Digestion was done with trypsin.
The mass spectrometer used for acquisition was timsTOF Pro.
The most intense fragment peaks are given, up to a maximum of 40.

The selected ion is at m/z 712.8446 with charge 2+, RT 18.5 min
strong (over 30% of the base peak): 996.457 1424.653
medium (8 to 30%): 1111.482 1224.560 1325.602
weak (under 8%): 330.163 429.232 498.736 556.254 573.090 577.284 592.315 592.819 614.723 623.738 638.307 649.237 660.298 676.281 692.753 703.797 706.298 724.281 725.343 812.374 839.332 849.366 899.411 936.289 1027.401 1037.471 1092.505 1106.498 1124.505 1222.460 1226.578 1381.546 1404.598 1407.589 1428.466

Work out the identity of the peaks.
638.307 (y6); 725.343 (y7 +S); 812.374 (y8 +S); 899.411 (y9 +S); 996.457 (y10 +P); 498.736 (y10++); 1111.482 (y11 +D); 1224.560 (y12 +L); 1325.602 (y13 +T); 429.232 (b4); 1037.471 (b10); 1124.505 (b11 +S); 1106.498 (b11-H2O); 330.163 (int. TLD)

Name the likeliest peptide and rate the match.
* VTLDPSSSSYSPGK (0.99)

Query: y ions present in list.
y6, y7, y8, y9, y10, y11, y12 and y13.

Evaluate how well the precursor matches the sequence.
That is an error of -5.9 ppm, since the calculated m/z is 712.8488.